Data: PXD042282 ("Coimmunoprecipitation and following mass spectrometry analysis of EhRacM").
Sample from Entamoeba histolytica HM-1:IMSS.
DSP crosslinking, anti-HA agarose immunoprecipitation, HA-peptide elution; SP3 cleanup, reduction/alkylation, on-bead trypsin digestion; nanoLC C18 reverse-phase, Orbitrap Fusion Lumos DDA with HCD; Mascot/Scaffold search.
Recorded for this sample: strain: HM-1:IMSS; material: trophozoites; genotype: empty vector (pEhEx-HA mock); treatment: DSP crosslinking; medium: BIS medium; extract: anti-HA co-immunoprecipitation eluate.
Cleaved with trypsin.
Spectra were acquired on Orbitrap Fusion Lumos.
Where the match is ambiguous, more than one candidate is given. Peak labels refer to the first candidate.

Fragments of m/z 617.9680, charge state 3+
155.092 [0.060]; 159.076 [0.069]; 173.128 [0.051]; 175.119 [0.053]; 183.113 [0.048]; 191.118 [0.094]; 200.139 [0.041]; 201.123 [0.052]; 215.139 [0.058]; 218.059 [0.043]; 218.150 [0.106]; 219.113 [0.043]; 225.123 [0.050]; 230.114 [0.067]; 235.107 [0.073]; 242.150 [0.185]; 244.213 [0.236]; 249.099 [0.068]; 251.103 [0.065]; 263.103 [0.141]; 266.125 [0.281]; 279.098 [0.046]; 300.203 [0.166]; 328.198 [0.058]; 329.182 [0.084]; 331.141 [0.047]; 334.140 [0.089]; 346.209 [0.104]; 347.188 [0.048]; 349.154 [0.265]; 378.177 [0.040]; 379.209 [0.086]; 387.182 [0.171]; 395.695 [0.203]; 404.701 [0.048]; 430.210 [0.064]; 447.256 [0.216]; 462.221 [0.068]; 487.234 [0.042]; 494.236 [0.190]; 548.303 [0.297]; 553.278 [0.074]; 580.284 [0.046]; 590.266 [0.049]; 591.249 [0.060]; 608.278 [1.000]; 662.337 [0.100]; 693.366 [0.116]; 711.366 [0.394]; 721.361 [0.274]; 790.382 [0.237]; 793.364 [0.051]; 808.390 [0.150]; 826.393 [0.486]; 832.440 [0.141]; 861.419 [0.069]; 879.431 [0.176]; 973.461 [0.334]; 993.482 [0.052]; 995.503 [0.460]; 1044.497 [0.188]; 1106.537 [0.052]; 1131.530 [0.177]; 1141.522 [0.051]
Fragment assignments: 218.150 [y2 +AK], 346.209 [y3 +Q], 447.256 [y4 +T], 548.303 [y5 +T], 711.366 [y6 +Y], 826.393 [y7 +D], 973.461 [y8 +F], 487.234 [y8^2], 1044.497 [y9 +A], 1131.530 [y10 +S], 266.125 [b2 +HQ], 379.209 [b3 +L], 494.236 [b4 +D], 608.278 [b5 +N], 721.361 [b6 +I], 808.390 [b7 +S], 404.701 [b7^2], 879.431 [b8 +A], 1141.522 [b10 +FD], 200.139 [y2-18], 201.123 [y2-17], 328.198 [y3-18], 329.182 [y3-17], 249.099 [b2-17], 590.266 [b5-18], 591.249 [b5-17], 790.382 [b7-18], 395.695 [b7-18^2], 861.419 [b8-18], 580.284 [a5], 693.366 [a6], 159.076 [int SA], 191.118 [int AF-28], 219.113 [int AF], 230.114 [int TQ], 235.107 [int FD-28], 251.103 [int DY-28], 263.103 [int FD], 279.098 [int DY], 334.140 [int AFD]
Call: HQLDNISAFDYTTQAK
Estimated probability: 99%
Mods: none | Theoretical neutral mass: 1850.8799 Da | Backbone bonds with an ion: 13 of 15 | Source protein: Filopodin, putative (EHI_080740, C4M9P2) | Location: 985-1000 | Precursor neutral mass: 1850.882 Da | Stretches of unproven order: H1-Q2, A15-K16
Probable second peptide in the scan: IQYGLSIAEDK/2 at m/z 618.83, with 242.150 [b2], 462.221 [y4], 662.337 [y6], 832.440 [y8], 995.503 [y9]